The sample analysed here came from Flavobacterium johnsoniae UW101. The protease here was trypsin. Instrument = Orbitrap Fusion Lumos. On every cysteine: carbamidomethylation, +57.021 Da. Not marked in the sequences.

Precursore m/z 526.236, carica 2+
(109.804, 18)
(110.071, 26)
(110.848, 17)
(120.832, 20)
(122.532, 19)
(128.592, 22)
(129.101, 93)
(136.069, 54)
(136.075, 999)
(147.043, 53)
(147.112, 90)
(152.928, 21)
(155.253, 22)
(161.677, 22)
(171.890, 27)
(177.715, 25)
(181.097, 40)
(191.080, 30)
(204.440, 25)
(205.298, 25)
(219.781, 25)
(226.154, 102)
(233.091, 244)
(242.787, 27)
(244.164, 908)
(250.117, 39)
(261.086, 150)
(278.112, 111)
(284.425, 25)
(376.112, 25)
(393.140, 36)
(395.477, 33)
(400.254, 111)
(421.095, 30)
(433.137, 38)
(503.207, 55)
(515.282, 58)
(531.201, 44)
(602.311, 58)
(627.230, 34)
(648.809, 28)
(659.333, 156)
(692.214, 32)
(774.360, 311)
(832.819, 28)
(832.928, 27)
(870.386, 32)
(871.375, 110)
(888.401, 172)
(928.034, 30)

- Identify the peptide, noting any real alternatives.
  YNN(+0.98)GSDGVPK, high

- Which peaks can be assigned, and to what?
  129.101 y1-18, 136.075 imm(Y), 147.112 y1, 226.154 y2-18, 244.164 y2, 250.117 a2, 261.086 b2-17, 278.112 b2, 376.112 b3-17, 393.140 b3, 400.254 y4, 433.137 b4-17, 515.282 y5, 602.311 y6, 659.333 y7, 692.214 b7-17, 774.360 y8, 870.386 y9-18, 871.375 y9-17, 888.401 y9

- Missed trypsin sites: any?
  Missed cleavages: none.